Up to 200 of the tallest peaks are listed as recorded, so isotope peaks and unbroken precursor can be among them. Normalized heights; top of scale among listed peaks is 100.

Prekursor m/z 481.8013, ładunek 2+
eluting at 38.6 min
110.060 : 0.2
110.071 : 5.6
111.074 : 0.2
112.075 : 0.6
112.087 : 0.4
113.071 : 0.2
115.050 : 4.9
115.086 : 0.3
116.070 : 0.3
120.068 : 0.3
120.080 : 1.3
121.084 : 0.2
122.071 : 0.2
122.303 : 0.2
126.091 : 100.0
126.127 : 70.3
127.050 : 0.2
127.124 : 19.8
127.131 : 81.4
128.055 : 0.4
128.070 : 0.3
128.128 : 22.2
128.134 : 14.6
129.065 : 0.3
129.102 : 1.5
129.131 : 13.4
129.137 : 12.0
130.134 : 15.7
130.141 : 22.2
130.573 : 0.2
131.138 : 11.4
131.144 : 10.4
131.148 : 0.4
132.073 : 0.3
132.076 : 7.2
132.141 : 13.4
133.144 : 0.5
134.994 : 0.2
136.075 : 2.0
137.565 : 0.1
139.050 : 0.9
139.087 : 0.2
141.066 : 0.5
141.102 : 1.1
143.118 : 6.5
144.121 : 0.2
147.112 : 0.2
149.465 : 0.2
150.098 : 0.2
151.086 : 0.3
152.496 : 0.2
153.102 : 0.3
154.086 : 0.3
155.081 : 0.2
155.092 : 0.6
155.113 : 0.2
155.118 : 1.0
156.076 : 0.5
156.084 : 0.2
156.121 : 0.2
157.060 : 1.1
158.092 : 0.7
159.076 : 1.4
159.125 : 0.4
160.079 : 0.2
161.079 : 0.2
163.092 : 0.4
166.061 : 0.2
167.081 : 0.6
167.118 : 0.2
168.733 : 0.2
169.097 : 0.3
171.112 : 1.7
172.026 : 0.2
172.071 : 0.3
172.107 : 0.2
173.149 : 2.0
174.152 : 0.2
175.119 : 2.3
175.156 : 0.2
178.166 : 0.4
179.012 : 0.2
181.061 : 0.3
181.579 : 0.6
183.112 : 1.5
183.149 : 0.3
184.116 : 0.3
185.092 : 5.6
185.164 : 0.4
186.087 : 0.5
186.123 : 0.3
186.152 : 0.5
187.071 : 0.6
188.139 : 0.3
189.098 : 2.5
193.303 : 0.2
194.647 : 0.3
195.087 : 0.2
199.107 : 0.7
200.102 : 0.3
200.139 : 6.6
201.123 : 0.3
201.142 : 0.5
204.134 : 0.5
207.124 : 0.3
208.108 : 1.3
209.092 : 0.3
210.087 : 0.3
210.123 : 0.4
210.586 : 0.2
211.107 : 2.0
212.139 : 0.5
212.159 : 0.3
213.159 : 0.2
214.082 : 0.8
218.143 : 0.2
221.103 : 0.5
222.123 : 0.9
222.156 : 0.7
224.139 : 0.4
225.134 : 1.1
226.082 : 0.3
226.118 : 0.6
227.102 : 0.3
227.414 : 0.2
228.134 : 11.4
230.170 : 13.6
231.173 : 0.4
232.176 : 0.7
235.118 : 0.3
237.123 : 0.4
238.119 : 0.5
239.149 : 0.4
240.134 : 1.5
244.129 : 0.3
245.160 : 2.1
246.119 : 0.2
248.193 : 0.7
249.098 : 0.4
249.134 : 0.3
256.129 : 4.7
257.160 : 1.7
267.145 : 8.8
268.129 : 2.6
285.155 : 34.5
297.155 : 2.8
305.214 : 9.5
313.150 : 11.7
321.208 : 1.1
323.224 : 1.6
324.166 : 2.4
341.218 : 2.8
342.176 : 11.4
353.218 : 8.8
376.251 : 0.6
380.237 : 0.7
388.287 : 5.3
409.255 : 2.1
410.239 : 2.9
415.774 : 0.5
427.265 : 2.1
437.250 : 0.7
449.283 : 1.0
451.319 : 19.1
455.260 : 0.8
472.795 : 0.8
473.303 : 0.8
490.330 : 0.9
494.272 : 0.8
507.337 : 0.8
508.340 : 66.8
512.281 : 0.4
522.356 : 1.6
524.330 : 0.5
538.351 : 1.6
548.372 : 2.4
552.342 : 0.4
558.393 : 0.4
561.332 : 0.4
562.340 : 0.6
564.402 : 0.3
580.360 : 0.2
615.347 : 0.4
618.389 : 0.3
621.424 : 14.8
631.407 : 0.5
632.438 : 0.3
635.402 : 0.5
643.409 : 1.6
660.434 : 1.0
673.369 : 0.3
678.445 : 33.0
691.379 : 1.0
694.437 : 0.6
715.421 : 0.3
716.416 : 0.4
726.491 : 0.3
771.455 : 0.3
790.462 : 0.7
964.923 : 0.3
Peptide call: QVGVAGK[+304.2071] (0.70)
Neutral mass: 961.588 Da
Ion assignments: [(126.127, "tag reporter"), (127.124, "tag reporter"), (127.131, "tag reporter"), (128.128, "tag reporter"), (128.134, "tag reporter"), (129.065, "internal-AG"), (129.131, "tag reporter"), (129.137, "tag reporter"), (130.134, "tag reporter"), (130.141, "tag reporter"), (131.138, "tag reporter"), (131.144, "tag reporter"), (131.148, "tag reporter"), (132.141, "tag reporter"), (133.144, "tag reporter"), (143.118, "internal-VA-CO"), (144.121, "internal-VA-CO 13C"), (171.112, "internal-VA"), (200.139, "a2"), (201.142, "a2 13C"), (210.123, "b2-H2O"), (211.107, "b2-NH3"), (228.134, "b2"), (257.160, "a3"), (267.145, "b3-H2O"), (268.129, "b3-NH3"), (285.155, "b3"), (305.214, "cleaved tag"), (409.255, "y6-NH3(2+)"), (427.265, "a5"), (437.250, "b5-H2O"), (451.319, "y1"), (455.260, "b5"), (472.795, "p-H2O(2+)"), (490.330, "y2-H2O"), (494.272, "b6-H2O"), (508.340, "y2"), (512.281, "b6"), (660.434, "y4-H2O"), (678.445, "y4")]

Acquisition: Source species: Mus musculus. Conditions of this sample: material: chondrocytes; extract: total protein (unenriched); fraction: 10. Proteins were proteolysed with trypsin. The mass spectrometer used for acquisition was Orbitrap Fusion Lumos.